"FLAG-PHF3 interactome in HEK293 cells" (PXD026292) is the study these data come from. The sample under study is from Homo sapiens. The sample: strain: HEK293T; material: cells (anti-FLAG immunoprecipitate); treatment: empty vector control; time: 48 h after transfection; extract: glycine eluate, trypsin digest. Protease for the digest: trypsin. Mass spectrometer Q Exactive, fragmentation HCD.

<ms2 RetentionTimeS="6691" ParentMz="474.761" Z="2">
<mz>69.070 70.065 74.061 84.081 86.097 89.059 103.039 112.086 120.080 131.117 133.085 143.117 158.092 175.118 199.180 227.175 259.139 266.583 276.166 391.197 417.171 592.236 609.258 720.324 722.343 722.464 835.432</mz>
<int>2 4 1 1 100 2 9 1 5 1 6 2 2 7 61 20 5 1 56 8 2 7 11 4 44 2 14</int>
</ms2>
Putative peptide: ILLW(diox)DTR (90%)
PTMs: dioxidation on W4; Molecular formula: C43H69N11O13; Calculated monoisotopic mass: 947.5076 Da; Explained intensity: 89%; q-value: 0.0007; Observed mass: 947.507 Da; Order not fixed by the main ion series: none
Fragment annotation: 74.061 T immonium; 86.097 L/I immonium; 112.086 R-NH3 immonium; 158.092 y1-NH3+; 175.118 y1+; 199.180 a2+; 227.175 b2+; 259.139 y2-NH3+; 276.166 y2+; 391.197 y3+; 592.236 y4-NH3+; 609.258 y4+; 722.343 y5+; 835.432 y6+